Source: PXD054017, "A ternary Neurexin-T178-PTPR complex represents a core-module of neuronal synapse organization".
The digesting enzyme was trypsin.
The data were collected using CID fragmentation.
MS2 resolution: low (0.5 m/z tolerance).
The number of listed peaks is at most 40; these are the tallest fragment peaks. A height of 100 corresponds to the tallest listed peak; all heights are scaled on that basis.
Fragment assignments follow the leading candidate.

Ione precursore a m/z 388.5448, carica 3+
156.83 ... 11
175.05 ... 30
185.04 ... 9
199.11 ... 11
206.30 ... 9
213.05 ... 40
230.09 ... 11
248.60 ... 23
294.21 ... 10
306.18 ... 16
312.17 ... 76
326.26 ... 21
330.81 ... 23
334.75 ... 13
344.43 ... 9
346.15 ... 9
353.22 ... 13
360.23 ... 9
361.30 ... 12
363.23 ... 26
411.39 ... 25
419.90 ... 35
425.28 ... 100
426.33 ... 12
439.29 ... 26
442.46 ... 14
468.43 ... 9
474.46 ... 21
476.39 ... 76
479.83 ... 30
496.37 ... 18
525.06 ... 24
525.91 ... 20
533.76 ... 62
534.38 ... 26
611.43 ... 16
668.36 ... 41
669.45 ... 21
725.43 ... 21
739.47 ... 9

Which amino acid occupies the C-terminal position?
R (arginine).

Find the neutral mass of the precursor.
The calculation (m/z − 1.00728) × 3 returns 1162.613 Da.

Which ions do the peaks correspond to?
y1 (175.05) | y2 (312.17) | y2 2+ (156.83) | y3 (425.28) | y4 (496.37) | y5 (611.43) | y5 2+ (306.18) | y6 (725.43) | y6 2+ (363.23) | y7 2+ (419.90) | y8 2+ (476.39) | y9 2+ (533.76) | b2 (213.05) | b3 (326.26) | b4 (439.29) | b6 (668.36) | b6 2+ (334.75) | b7 (739.47) | y2-H2O (294.21) | b7-H2O 2+ (361.30) | a2 (185.04) | y3 M+1 (426.33) | b6 M+1 (669.45)

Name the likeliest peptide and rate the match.
PDLINDALHR
Confidence: 0.99

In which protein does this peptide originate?
Neurexin-3 (Nrxn3, Q6P9K9, Mus musculus), residues 1029 to 1038 (other genes whose proteins hold it: 3).

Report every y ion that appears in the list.
y1, y2, y3, y4, y5, y6, y7, y8 and y9.